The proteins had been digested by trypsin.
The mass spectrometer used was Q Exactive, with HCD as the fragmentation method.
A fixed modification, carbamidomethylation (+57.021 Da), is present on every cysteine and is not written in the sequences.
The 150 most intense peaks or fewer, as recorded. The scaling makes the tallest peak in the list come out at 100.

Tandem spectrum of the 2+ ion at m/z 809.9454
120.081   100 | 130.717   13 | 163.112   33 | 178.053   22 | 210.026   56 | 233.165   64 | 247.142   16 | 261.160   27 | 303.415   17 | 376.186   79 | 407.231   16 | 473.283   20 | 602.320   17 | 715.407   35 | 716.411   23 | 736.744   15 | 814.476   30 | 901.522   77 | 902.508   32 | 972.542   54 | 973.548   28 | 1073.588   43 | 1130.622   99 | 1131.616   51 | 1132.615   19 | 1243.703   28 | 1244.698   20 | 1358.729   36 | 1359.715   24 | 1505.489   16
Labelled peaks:
- y4, 473.283
- y5 +E, 602.320
- y6 +L, 715.407
- y7 +V, 814.476
- y8 +S, 901.522
- y9 +A, 972.542
- y10 +T, 1073.588
- y11 +G, 1130.622
- y12 +L, 1243.703
- y13 +D, 1358.729
- b2 +FL, 261.160
- b3 +D, 376.186
- a2, 233.165
- imm(F), 120.081
- y6 13C, 716.411
- y9 13C, 973.548
- y11 13C, 1131.616
- y11 13C2, 1132.615
- y12 13C, 1244.698
Interpretation: FLDLGTASVLEGQLR
Probability correct: 99%
Runners-up: nothing close
Chemical formula: C72H119N19O23 | Calculated mass: 1617.8726 Da | Precursor mass error: +2.2 ppm | Bond coverage: 10 of 14 | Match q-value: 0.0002 | Measured neutral mass: 1617.876 Da | Order not shown by the fragments: F1-L2, G12-R15